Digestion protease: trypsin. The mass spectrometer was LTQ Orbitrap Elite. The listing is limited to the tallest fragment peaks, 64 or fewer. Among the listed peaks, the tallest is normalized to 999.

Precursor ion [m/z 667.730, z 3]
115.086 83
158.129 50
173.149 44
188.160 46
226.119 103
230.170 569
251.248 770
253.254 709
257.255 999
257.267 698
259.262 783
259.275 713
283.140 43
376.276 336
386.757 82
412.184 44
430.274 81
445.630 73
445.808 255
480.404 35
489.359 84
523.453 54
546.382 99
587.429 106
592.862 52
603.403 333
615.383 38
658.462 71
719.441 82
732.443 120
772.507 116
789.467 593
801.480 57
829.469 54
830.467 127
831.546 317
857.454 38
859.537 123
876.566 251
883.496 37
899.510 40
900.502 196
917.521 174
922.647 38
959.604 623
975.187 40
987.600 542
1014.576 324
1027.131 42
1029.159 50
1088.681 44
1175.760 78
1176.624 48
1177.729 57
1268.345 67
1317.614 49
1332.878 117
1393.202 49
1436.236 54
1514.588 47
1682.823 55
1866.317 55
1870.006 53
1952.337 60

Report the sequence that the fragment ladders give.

The precursor at m/z 667.730, charge 3+, has a neutral mass of 2000.168 Da.

y ions, from the C-terminus, starting at water plus a proton (19.018):
y1 376.276: +357.258 = K(+229.16)
y2 489.359: +113.083 = L/I
y3 546.382: +57.023 = G
y4 603.403: +57.021 = G
y5 732.443: +129.040 = E
y6 789.467: +57.024 = G
y7 917.521: +128.054 = Q
y8 1014.576: +97.055 = P
From the final y ion to the whole peptide (MH+): 986.60 = an unread stretch

For the b series, read from the N-terminus and start from a proton (1.007):
b1 587.429: +586.422 = K(+229.16) with the terminal +229.16
b2 658.462: +71.033 = A
b3 772.507: +114.045 = N
b4 859.537: +87.030 = S
b5 987.600: +128.063 = Q

For the matched peptide, (+229.16)-K(+229.16)ANSQPQGEGGLK(+229.16), the calculated mass is 2000.162 Da. The masses do not tell L from I, so that choice is not read from the ladders.

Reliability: secure
What each peak is: 230.170 intact tag; 283.140 int PQG; 376.276 y1; 386.757 b3^2; 412.184 int PQGE; 430.274 b4^2; 489.359 y2; 546.382 y3; 587.429 b1; 603.403 y4; 658.462 b2; 732.443 y5; 772.507 b3; 789.467 y6; 831.546 a4; 859.537 b4; 899.510 y7-H2O; 900.502 y7-NH3; 917.521 y7; 959.604 a5; 987.600 b5; 1014.576 y8